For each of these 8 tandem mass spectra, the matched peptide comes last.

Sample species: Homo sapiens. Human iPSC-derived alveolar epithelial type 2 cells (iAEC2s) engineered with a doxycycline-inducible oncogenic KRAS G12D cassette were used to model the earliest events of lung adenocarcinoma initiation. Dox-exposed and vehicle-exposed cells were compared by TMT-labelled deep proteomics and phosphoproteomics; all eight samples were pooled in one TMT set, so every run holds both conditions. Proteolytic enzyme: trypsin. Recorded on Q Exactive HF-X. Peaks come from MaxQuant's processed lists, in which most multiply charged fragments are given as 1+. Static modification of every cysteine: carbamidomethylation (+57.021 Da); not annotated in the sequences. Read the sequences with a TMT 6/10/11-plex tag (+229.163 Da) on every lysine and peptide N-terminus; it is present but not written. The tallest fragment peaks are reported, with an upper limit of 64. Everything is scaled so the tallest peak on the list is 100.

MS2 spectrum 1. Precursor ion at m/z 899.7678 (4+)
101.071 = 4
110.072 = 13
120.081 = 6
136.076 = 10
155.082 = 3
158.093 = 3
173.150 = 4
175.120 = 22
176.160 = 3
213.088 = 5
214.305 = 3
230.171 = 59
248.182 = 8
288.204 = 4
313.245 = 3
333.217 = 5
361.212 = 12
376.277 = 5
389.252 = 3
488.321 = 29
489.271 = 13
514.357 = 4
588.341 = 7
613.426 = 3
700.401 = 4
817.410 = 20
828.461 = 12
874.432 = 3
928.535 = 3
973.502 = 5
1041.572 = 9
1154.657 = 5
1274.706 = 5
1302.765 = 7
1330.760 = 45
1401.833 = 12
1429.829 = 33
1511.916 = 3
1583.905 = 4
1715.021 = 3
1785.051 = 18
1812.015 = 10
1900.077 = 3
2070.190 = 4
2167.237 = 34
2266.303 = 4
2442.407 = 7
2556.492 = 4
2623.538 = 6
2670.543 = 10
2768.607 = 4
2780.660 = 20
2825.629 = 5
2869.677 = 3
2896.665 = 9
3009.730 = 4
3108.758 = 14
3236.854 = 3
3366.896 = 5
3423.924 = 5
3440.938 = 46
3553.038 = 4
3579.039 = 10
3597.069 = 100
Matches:
- MQVGGDGVKVPGIDATTKLNVGAPDVTLR: secure, 99%
PTMs: only the fixed ones; Elemental formula: C149[13C]12H274N39[15N]3O47S; Theoretical neutral mass: 3595.0376 Da; Matched intensity: 61%; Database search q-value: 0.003; Protein match: Neuroblast differentiation-associated protein AHNAK (AHNAK, Q09666); Protein's organism: Homo sapiens; Precursor neutral mass: 3595.042 Da
Ion assignments:
101.071,immonium Q
155.082,int(PG)
158.093,y1-17
175.120,y1
213.088,int(PD)
230.171,whole tag
288.204,y2
333.217,a1
361.212,b1
389.252,y3
488.321,y4
489.271,b2
514.357,int(GVK)
588.341,b3
613.426,int(GVKV)
700.401,y6
817.410,b6
828.461,y8
874.432,b7
973.502,b8
1041.572,y10
1154.657,y11
1302.765,a9
1330.760,b9
1401.833,a10
1429.829,b10
1511.916,y12
1583.905,b12
1785.051,y15
1812.015,b14
1900.077,y16
2070.190,y18
2167.237,y19
2266.303,y20
2442.407,b18
2768.607,b21
2825.629,b22
2896.665,b23
3108.758,b25

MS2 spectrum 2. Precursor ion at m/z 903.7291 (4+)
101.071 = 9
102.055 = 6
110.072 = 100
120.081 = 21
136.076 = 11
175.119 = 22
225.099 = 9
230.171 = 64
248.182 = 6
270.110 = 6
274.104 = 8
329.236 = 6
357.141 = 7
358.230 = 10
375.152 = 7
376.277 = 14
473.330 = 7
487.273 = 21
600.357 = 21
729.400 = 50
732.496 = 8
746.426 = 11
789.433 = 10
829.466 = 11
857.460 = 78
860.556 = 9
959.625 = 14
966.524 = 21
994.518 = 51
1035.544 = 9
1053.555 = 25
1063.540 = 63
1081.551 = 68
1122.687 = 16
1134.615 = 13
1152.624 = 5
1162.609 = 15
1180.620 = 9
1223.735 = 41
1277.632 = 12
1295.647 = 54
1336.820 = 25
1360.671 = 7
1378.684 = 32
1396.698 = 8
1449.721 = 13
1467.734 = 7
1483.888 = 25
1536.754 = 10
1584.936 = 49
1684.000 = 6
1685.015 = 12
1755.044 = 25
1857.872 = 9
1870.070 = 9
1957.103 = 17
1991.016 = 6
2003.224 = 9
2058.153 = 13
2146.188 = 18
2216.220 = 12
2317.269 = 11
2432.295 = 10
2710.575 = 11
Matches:
- QELEQHSVDTASTSDAVTFITYVQSLKR: secure, 99%
PTMs: only the fixed ones; Elemental formula: C152[13C]8H257N39[15N]2O53; Theoretical neutral mass: 3610.8885 Da; Matched intensity: 89%; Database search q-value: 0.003; Protein match: Cytoplasmic dynein 1 heavy chain 1 (DYNC1H1, Q14204); Protein's organism: Homo sapiens; Precursor neutral mass: 3610.887 Da
Ion assignments:
101.071,immonium Q
102.055,immonium E
110.072,immonium H
120.081,immonium F
136.076,immonium Y
175.119,y1
225.099,int(HS)
230.171,whole tag
274.104,int(SDA)
358.230,b1
375.152,int(DTAS)
487.273,b2
600.357,b3
729.400,b4
732.496,y4
829.466,a5
857.460,b5
860.556,y5
959.625,y6
966.524,a6
994.518,b6
1053.555,a7
1063.540,b7-18
1081.551,b7
1122.687,y7
1152.624,a8
1162.609,b8-18
1180.620,b8
1223.735,y8
1277.632,b9-18
1295.647,b9
1336.820,y9
1378.684,b10-18
1396.698,b10
1449.721,b11-18
1467.734,b11
1483.888,y10
1536.754,b12-18
1584.936,y11
1684.000,y12
1685.015,y12+i
1755.044,y13
1857.872,b15
1870.070,y14
1957.103,y15
2058.153,y16
2216.220,y18
2317.269,y19
2432.295,y20

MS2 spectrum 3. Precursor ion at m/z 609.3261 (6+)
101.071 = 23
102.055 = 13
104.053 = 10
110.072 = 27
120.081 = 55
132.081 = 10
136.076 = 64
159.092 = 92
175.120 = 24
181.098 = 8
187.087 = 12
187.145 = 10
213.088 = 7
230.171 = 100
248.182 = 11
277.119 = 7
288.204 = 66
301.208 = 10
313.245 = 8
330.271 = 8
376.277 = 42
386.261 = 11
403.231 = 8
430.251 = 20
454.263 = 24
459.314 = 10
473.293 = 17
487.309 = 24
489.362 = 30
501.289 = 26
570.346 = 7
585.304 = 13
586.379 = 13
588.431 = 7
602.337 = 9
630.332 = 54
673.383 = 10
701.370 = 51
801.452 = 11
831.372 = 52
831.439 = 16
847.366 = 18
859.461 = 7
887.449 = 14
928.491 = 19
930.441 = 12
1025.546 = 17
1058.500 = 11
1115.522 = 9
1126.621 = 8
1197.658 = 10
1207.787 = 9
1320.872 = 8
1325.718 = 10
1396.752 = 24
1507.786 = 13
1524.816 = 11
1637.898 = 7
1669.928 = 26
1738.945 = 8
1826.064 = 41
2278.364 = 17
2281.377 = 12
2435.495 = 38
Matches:
- AEAEAWYQTKFETLQAQAGKHGDDLR: secure, 99%
PTMs: only the fixed ones; Elemental formula: C154[13C]12H255N40[15N]3O49; Theoretical neutral mass: 3649.9097 Da; Matched intensity: 58%; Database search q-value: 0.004; Protein match: Keratin, type II cytoskeletal 7 (KRT7, P08729); Protein's organism: Homo sapiens; Precursor neutral mass: 3649.913 Da
Ion assignments:
101.071,immonium Q
102.055,immonium E
110.072,immonium H
120.081,immonium F
136.076,immonium Y
159.092,immonium W
175.120,y1
230.171,whole tag
277.119,int(FE)
288.204,y2
301.208,b1
403.231,y3
430.251,b2
459.314,int(TK)
473.293,a3
501.289,b3
602.337,a4
630.332,b4
673.383,a5
701.370,b5
859.461,a6
887.449,b6
1126.621,y8
1197.658,y9
1325.718,y10
1396.752,y11
1507.786,y12-17
1524.816,y12
1637.898,y13
1738.945,y14

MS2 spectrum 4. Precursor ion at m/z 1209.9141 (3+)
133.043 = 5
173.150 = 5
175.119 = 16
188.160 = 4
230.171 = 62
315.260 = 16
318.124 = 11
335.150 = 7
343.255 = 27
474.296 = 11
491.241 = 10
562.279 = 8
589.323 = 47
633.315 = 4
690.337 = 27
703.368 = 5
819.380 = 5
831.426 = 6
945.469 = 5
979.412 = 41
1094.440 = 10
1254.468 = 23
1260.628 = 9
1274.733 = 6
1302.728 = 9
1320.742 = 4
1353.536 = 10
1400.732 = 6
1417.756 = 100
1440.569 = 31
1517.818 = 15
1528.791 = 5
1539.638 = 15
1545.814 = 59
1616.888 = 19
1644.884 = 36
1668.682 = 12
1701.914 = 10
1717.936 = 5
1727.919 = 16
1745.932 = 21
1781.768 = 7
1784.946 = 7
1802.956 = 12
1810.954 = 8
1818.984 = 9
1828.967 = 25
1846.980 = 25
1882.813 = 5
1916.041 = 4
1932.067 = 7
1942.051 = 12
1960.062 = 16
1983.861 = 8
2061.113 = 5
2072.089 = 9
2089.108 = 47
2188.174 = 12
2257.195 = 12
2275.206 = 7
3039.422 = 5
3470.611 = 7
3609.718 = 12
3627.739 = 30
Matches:
- LMDNQNKDQVTTLEVSVCDCEGAAGVCR: secure, 99%
PTMs: only the fixed ones; Elemental formula: C141[13C]8H249N41[15N]2O53S4; Theoretical neutral mass: 3626.7203 Da; Matched intensity: 92%; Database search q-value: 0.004; Protein match: Cadherin-1 (CDH1, P12830); Protein's organism: Homo sapiens; Precursor neutral mass: 3626.720 Da
Ion assignments:
133.043,immonium C(cam)
175.119,y1
230.171,whole tag
315.260,a1
318.124,y2-17
335.150,y2
343.255,b1
474.296,b2
491.241,y4
562.279,y5
589.323,b3
633.315,y6
690.337,y7
703.368,b4
819.380,y8
831.426,b5
945.469,b6
979.412,y9
1094.440,y10
1254.468,y11
1274.733,a7
1302.728,b7
1353.536,y12
1400.732,b8-17
1417.756,b8
1440.569,y13
1517.818,a9
1528.791,b9-17
1539.638,y14
1545.814,b9
1616.888,a10
1644.884,b10
1668.682,y15
1717.936,a11
1727.919,b11-18
1745.932,b11
1781.768,y16
1818.984,a12
1828.967,b12-18
1846.980,b12
1882.813,y17
1932.067,a13
1942.051,b13-18
1960.062,b13
1983.861,y18
2061.113,a14
2072.089,b14-17
2089.108,b14
2188.174,b15
2257.195,b16-18
2275.206,b16
3039.422,y25
3627.739,prec

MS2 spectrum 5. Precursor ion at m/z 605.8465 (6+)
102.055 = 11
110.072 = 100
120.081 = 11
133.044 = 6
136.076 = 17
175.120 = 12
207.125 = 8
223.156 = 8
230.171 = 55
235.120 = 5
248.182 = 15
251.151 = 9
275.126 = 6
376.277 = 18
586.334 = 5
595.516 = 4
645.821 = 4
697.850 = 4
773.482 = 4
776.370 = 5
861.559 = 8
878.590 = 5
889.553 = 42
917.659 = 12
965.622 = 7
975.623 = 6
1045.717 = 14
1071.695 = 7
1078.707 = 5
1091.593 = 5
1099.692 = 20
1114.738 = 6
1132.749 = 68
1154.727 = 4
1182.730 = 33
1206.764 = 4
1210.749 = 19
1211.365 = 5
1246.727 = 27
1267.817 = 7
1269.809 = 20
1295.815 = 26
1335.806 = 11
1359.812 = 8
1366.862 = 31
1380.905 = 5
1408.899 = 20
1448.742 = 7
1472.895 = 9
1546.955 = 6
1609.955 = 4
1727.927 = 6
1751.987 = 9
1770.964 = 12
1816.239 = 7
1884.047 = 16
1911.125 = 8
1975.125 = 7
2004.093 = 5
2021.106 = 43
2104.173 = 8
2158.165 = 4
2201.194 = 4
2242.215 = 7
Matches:
- TSNKPLM[Oxidation]IIHHLDECPHSQALKK: secure, 99%
PTMs: oxidation on M7; Elemental formula: C149[13C]16H273N39[15N]4O43S2; Theoretical neutral mass: 3629.0357 Da; Matched intensity: 76%; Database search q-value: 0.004; Protein match: Anterior gradient protein 2 homolog (AGR2, O95994); Protein's organism: Homo sapiens; Precursor neutral mass: 3629.035 Da
Ion assignments:
102.055,immonium E
110.072,immonium H
133.044,immonium C(cam)
207.125,int(PH-28)
223.156,int(IH-28)
230.171,whole tag
235.120,int(PH)
251.151,int(IH)
275.126,int(HH)
376.277,y1
861.559,a4
889.553,b4
917.659,y4
1045.717,y5
1071.695,a6
1099.692,b6
1114.738,y6-18
1132.749,y6
1182.730,b7-64
1246.727,b7
1269.809,y7
1295.815,b8-64
1359.812,b8
1366.862,y8
1408.899,b9-64
1472.895,b9
1609.955,b10
1770.964,y11
1884.047,y12
1911.125,b13-64
1975.125,b13
2004.093,y13-17
2021.106,y13
2104.173,b14
2158.165,y14

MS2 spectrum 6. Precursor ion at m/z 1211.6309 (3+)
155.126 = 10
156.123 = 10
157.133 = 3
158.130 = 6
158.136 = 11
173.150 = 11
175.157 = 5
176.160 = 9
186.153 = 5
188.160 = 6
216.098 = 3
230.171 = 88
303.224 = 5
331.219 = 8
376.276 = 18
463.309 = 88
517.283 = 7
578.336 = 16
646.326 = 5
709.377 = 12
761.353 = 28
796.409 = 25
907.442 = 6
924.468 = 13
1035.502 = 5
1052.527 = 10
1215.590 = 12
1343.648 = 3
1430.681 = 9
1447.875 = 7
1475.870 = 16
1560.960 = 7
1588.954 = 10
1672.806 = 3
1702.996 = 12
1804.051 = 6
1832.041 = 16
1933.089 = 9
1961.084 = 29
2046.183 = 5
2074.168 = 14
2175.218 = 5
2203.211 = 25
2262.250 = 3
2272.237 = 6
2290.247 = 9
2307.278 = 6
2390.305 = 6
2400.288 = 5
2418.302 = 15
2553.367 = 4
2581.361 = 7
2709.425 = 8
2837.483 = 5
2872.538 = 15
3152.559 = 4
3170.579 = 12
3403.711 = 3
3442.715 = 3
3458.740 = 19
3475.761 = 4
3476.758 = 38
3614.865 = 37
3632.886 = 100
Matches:
- TGEEDKKINEELESQYQQSMDSK: secure, 99%
PTMs: only the fixed ones; Elemental formula: C143[13C]16H258N34[15N]4O55S; Theoretical neutral mass: 3631.8699 Da; Matched intensity: 80%; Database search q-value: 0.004; Protein match: Small acidic protein (SMAP, O00193); Protein's organism: Homo sapiens; Precursor neutral mass: 3631.871 Da
Ion assignments:
216.098,int(SQ)
230.171,whole tag
303.224,a1
331.219,b1
376.276,y1
463.309,y2
517.283,b3
578.336,y3
646.326,b4
709.377,y4
761.353,b5
796.409,y5
907.442,y6-17
924.468,y6
1035.502,y7-17
1052.527,y7
1215.590,y8
1343.648,y9
1430.681,y10
1447.875,a7
1475.870,b7
1560.960,a8
1588.954,b8
1672.806,y12
1702.996,b9
1804.051,a10
1832.041,b10
1933.089,a11
1961.084,b11
2046.183,a12
2074.168,b12
2175.218,a13
2203.211,b13
2262.250,a14
2272.237,b14-18
2290.247,b14
2390.305,a15
2400.288,b15-18
2418.302,b15
2553.367,a16
2581.361,b16
2709.425,b17
2837.483,b18
2872.538,y18
3152.559,b21-18
3170.579,b21
3632.886,prec

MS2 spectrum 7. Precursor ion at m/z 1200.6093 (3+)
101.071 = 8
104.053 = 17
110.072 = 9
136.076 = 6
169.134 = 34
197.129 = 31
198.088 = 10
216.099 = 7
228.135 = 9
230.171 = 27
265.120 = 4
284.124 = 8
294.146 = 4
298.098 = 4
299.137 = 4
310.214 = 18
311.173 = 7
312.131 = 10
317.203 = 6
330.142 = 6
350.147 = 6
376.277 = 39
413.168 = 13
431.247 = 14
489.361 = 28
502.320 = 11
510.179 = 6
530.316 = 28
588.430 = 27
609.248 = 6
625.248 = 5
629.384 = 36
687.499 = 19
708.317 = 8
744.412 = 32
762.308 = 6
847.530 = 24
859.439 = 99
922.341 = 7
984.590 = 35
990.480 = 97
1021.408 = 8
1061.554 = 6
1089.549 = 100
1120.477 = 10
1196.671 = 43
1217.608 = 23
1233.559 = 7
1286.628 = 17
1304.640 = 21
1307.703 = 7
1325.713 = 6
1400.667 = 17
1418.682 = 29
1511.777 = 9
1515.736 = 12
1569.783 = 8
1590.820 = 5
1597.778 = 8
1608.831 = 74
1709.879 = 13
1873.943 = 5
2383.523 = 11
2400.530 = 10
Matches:
- SNVVDDMVQSNPVLYTPGEEPDHCVVIK: secure, 99%
PTMs: only the fixed ones; Elemental formula: C151[13C]8H253N37[15N]2O51S2; Theoretical neutral mass: 3598.8053 Da; Matched intensity: 94%; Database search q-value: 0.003; Protein match: Inositol-3-phosphate synthase 1 (ISYNA1, Q9NPH2); Protein's organism: Homo sapiens; Precursor neutral mass: 3598.806 Da
Ion assignments:
101.071,immonium Q
104.053,immonium M
110.072,immonium H
136.076,immonium Y
169.134,int(PV-28)
197.129,int(PV)
198.088,int(QS-18)
216.099,int(QS)
228.135,int(VQ)
230.171,whole tag
265.120,int(YT)
284.124,int(PGE)
298.098,int(HC)
299.137,int(SNP)
310.214,int(PVL)
311.173,int(NPV)
312.131,int(QSN-18)
317.203,b1
330.142,int(QSN)
350.147,int(PDH)
376.277,y1
413.168,int(PGEE)
431.247,b2
489.361,y2
502.320,a3
510.179,int(PDHC)
530.316,b3
588.430,y3
609.248,int(PDHCV)
625.248,int(PGEEPD)
629.384,b4
687.499,y4
708.317,int(PDHCVV)
744.412,b5
847.530,y5
859.439,b6
984.590,y6
990.480,b7
1061.554,a8
1089.549,b8
1196.671,y8
1217.608,b9
1286.628,b10-18
1304.640,b10
1307.703,y9-18
1325.713,y9
1400.667,b11-18
1418.682,b11
1511.777,y11
1515.736,b12
1590.820,y12-18
1597.778,b13-17
1608.831,y12
1709.879,y13
1873.943,b15-17

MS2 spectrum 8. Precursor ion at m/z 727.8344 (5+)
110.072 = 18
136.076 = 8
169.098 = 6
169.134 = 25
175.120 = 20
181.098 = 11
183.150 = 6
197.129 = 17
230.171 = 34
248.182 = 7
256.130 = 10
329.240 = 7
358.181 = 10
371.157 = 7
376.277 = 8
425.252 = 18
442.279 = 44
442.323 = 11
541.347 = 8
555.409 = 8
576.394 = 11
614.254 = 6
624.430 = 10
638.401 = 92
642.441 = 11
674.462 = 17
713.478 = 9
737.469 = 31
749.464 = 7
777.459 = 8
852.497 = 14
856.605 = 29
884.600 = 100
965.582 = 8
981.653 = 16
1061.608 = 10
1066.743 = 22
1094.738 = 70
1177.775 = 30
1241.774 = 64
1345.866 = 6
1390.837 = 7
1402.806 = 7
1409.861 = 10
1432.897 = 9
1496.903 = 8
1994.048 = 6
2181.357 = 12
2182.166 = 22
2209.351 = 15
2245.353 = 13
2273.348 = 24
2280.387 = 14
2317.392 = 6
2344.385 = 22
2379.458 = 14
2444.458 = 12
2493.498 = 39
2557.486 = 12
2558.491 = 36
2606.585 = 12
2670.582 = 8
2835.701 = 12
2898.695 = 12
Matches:
- SKPIPIM[Oxidation]PASPQKGHAVNLLDVPVPVAR: secure, 99%
PTMs: oxidation on M7; Elemental formula: C157[13C]12H283N40[15N]3O42S; Theoretical neutral mass: 3634.1365 Da; Matched intensity: 81%; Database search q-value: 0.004; Protein match: Dynamin-1-like protein (DNM1L, O00429); Protein's organism: Homo sapiens; Precursor neutral mass: 3634.136 Da
Ion assignments:
110.072,immonium H
169.098,int(PA)
169.134,int(VP-28)
175.120,y1
197.129,int(VP)
230.171,whole tag
256.130,int(PAS)
358.181,int(PIM[Oxidation])
425.252,y4-17
442.279,y4
541.347,y5
638.401,y6
674.462,b2
737.469,y7
777.459,int(PQKGH)
852.497,y8
856.605,a4
884.600,b4
965.582,y9
981.653,b5
1066.743,a6
1094.738,b6
1177.775,b7-64
1241.774,b7
1345.866,b9-64
1409.861,b9
1432.897,b10-64
1496.903,b10
2209.351,b15-64
2245.353,a15
2273.348,b15
2280.387,b16-64
2344.385,b16
2379.458,b17-64
2493.498,b18-64
2557.486,b18
2558.491,b18+i
2606.585,b19-64
2670.582,b19
2898.695,b21